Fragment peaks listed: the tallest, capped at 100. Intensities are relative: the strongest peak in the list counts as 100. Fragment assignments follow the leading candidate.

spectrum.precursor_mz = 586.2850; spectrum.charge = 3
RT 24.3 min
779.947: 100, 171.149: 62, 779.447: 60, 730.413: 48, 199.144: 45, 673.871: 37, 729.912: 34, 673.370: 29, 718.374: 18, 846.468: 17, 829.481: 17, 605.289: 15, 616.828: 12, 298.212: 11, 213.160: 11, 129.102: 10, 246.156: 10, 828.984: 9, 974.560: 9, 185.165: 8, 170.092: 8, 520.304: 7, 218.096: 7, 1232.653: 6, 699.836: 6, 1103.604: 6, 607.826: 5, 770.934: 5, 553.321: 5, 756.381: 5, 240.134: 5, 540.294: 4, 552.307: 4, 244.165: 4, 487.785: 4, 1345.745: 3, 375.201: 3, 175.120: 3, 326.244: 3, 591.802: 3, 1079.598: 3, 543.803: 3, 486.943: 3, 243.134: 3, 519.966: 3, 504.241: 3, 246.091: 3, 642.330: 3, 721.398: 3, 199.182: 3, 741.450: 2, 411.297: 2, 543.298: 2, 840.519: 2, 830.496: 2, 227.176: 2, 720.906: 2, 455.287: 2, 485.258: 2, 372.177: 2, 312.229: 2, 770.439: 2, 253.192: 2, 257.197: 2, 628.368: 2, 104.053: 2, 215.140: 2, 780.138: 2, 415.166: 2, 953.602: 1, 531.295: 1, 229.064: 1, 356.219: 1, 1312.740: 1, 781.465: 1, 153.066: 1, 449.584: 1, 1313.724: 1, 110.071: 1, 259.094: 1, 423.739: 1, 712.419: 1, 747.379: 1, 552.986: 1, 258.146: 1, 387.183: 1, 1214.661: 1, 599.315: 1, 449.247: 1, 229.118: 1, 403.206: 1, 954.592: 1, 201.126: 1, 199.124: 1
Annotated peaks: y2 244.165; y9 1079.598; y9++ 540.294; y10++ 591.802; y11++ 642.330; y12++ 699.836; y13++ 756.381; b2 246.091; y1-H2O 129.102; y9-H2O++ 531.295; y13-H2O++ 747.379; b2-NH3 229.064; a2 218.096; imm(M) 104.053
Leading candidate: NMLDTCPDGFKYKPK - 90%
Mods: none; Precursor mass error: +0.4 ppm; Intensity explained: 7%; Bonds covered: 6 of 14; Protein match: Uncharacterized protein (Amuc_2112, B2UPP3); Protein positions: 893-907; Order taken from the database: N1-M2, P7-K13, P14-K15
Likely interfering peptide: VVVLLEEKKLTEEAR, charge 3, m/z 586.01; its peaks: y1 175.120; b2 199.144; y2 246.156; b3 298.212; y3 375.201; b4 411.297; y4 504.241; y5 605.289; y6 718.374; y7 846.468; y8 974.560; y9 1103.604; y10 1232.653

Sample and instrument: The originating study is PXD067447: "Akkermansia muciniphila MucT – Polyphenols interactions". The sample was taken from Akkermansia muciniphila ATCC BAA-835. Sample conditions: strain: MucT (ATCC BAA-835); material: cells; medium: basal medium; treatment: vehicle control; time: 12 h. Digestion protease: trypsin. Precursors were fragmented using HCD; instrument: Orbitrap Exploris 480.